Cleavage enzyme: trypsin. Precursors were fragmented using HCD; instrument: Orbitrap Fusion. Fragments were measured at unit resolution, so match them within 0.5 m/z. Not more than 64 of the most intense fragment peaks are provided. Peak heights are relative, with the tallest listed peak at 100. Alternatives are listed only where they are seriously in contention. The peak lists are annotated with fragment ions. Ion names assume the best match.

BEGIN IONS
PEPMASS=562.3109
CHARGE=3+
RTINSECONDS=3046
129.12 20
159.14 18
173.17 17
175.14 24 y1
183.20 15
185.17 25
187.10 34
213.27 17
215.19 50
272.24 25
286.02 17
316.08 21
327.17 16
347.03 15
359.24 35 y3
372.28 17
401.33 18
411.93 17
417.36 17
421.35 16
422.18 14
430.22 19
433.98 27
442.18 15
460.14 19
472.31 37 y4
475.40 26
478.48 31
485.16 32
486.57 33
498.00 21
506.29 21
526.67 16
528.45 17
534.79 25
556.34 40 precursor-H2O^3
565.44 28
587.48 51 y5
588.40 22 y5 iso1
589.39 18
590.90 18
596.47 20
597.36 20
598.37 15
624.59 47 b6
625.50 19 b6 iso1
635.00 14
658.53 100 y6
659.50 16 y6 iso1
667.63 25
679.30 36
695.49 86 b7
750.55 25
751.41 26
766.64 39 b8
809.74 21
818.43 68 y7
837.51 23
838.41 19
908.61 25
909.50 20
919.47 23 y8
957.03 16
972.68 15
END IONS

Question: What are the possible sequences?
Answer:
* GRPITVAATC[+57.0215]ADILAR (prob. 99%)

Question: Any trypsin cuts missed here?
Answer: No site was missed.

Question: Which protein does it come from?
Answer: Cobaltochelatase subunit CobT (cobT, A0AAX3WCK7), residues 426 to 441 (other genes whose proteins hold it: 1).

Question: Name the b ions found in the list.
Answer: b6, b7 and b8.

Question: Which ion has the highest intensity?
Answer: Peak at m/z 658.53, assigned y6: the last 6 residues (ADILAR), charge 1+.